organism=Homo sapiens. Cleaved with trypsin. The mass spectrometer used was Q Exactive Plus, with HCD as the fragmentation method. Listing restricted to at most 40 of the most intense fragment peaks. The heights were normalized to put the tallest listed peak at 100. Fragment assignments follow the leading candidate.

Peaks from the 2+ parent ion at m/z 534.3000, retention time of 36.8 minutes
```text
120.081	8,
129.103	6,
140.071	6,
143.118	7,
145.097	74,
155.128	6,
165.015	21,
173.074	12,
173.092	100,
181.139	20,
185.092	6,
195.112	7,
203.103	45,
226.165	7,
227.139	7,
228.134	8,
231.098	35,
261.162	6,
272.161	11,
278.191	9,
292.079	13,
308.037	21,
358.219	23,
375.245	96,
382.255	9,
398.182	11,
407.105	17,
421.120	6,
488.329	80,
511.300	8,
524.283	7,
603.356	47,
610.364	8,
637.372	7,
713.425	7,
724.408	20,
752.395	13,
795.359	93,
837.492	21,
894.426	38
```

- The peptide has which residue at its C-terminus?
  K (lysine).

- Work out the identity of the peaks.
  {"203.10": "a2", "231.10": "b2", "837.49": "y8", "724.41": "y7", "382.26": "y4", "511.30": "y5", "610.36": "y6", "226.17": "y2", "155.13": "y1"}

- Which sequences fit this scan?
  {"TEINVEGVAK(+8.01)": "strong, 90%"}

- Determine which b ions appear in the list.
  b2.

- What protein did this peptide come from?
  Cordon-bleu protein-like 1 (COBLL1, Q53SF7), residues 542 to 551.